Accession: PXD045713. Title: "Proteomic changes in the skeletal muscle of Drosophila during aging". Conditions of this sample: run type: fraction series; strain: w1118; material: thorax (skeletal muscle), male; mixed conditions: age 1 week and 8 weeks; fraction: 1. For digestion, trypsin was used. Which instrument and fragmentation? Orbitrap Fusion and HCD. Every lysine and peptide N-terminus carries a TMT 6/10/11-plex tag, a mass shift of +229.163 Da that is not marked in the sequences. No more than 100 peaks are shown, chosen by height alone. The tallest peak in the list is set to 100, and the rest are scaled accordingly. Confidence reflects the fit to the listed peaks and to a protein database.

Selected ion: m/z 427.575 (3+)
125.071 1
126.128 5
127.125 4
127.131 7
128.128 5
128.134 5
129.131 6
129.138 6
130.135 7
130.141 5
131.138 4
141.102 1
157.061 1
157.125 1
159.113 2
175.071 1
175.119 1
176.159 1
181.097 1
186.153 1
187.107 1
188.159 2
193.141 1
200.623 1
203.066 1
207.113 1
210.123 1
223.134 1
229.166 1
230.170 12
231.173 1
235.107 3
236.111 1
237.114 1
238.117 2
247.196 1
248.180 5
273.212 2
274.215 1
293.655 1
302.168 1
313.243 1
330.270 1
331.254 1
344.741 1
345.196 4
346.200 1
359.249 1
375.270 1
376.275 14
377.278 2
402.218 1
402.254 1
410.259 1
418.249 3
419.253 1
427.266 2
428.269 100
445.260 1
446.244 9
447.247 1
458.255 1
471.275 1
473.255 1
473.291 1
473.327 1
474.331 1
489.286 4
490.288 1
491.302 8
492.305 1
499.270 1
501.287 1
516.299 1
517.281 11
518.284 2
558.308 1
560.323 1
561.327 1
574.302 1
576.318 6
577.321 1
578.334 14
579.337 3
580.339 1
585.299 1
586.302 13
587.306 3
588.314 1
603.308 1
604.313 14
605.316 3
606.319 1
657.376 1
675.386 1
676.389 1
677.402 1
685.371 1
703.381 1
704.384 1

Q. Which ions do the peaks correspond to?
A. 376.275 y1, 491.302 y2, 578.334 y3, 677.402 y4, 345.196 b1, 446.244 b2, 517.281 b3, 604.313 b4, 703.381 b5, 359.249 y1-NH3, 473.291 y2-H2O, 560.323 y3-H2O, 499.270 b3-H2O, 586.302 b4-H2O, 685.371 b5-H2O, 418.249 a2, 489.286 a3, 576.318 a4, 675.386 a5, 159.113 internal SV-CO, 175.071 internal SD-CO, 187.107 internal SV, 203.066 internal SD, 230.170 whole tag, 126.128 tag reporter, 127.125 tag reporter, 127.131 tag reporter, 128.128 tag reporter, 128.134 tag reporter, 129.131 tag reporter, 129.138 tag reporter, 130.135 tag reporter, 130.141 tag reporter, 131.138 tag reporter, 231.173 whole tag isotope, 346.200 b1 isotope, 377.278 y1 isotope, 419.253 a2 isotope, 447.247 b2 isotope, 490.288 a3 isotope, 492.305 y2 isotope, 518.284 b3 isotope, 561.327 y3-H2O isotope, 577.321 a4 isotope, 579.337 y3 isotope, 580.339 y3 2nd isotope, 587.306 b4-H2O isotope, 588.314 b4-H2O 2nd isotope, 605.316 b4 isotope, 606.319 b4 2nd isotope, 676.389 a5 isotope, 704.384 b5 isotope

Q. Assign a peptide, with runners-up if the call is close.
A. DTASVSDK (very high)

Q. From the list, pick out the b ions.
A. b1, b2, b3, b4 and b5.

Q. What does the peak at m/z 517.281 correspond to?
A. It is b3 at m/z 517.281: the first 3 residues (DTA), charge 1+.

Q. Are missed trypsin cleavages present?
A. The peptide contains none.

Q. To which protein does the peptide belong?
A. MICOS complex subunit Mic60 (Mitofilin, P91928), residues 344 to 351.